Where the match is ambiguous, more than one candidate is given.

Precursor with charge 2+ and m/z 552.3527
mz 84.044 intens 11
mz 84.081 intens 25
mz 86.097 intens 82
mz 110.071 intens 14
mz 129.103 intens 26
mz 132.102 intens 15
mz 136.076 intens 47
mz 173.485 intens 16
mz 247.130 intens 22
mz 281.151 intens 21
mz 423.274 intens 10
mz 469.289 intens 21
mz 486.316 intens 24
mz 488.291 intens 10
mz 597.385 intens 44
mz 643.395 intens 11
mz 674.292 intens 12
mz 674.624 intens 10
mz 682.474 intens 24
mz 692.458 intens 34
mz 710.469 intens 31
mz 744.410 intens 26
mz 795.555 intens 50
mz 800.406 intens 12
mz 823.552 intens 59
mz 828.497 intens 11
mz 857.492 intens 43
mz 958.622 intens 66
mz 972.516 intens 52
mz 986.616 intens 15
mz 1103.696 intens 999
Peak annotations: 281.151 -> y2, 469.289 -> b4, 597.385 -> b5, 710.469 -> b6, 823.552 -> b7, 986.616 -> b8, 692.458 -> b6-H2O, 682.474 -> a6, 795.555 -> a7, 958.622 -> a8, 1103.696 -> p, 84.044 -> imm(Q-NH3), 84.081 -> imm(K-NH3), 86.097 -> imm(L/I), 136.076 -> imm(Y)
Top hit: RQLAKLLYV
Chance of being right: 99%
Modified residues: none | Formula: C52H90N14O12 | Precursor error: +4.1 ppm | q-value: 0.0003 | Protein match: AP-1 complex subunit gamma-like 2 (AP1G2, O75843) | Residues: 49-57 | Observed mass: 1102.691 Da | Order not shown by the fragments: R1-A4

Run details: Sample: Homo sapiens. Digestion protocol: none (no protease). The instrument used was Orbitrap Fusion.